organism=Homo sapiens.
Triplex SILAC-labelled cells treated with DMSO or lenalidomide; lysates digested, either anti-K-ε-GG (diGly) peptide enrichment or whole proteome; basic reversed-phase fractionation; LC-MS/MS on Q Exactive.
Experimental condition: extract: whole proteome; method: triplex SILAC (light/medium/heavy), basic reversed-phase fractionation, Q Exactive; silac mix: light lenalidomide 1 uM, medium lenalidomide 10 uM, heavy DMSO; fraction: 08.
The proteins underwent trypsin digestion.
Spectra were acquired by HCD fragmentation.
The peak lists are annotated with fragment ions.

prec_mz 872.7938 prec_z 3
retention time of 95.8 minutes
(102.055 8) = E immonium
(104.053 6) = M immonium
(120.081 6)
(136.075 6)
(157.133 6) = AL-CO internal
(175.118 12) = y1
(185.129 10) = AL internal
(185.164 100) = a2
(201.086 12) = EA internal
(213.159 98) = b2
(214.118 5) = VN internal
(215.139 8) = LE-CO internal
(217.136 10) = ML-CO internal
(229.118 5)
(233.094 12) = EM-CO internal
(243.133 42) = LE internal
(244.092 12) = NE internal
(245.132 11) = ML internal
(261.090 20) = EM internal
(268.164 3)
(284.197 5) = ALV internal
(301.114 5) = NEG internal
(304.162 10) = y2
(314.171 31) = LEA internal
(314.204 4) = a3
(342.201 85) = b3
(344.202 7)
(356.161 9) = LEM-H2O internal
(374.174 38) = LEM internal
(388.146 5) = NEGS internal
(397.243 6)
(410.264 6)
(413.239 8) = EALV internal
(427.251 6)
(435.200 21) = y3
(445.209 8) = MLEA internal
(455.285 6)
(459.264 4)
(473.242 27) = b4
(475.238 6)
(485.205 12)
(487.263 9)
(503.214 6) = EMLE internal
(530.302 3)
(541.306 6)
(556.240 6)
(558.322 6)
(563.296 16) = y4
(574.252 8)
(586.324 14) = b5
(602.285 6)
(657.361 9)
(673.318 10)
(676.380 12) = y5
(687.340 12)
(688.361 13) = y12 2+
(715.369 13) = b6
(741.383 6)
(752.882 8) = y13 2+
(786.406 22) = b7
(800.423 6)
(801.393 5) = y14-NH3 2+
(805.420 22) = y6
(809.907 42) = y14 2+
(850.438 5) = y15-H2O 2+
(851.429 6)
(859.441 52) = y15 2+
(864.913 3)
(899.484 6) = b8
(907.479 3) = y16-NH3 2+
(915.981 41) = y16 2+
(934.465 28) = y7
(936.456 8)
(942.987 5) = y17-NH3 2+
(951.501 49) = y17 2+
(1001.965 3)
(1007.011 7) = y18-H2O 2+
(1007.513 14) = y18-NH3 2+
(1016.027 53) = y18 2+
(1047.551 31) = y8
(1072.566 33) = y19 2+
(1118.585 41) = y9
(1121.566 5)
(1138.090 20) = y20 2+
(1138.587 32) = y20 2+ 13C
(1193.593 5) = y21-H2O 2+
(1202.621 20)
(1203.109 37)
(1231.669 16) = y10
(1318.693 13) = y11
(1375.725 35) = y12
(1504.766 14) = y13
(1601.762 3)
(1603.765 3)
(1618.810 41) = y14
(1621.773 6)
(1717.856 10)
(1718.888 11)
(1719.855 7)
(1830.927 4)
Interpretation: VLEMLEALVNEGSLALEELKMER (confidence 99%)
Modifications: none | Precursor error: +1.7 ppm | Explained intensity: 83% | From protein: RILP-like protein 2 (RILPL2, Q969X0) | Residues: 71-93 | Order not shown by the fragments: V1-L2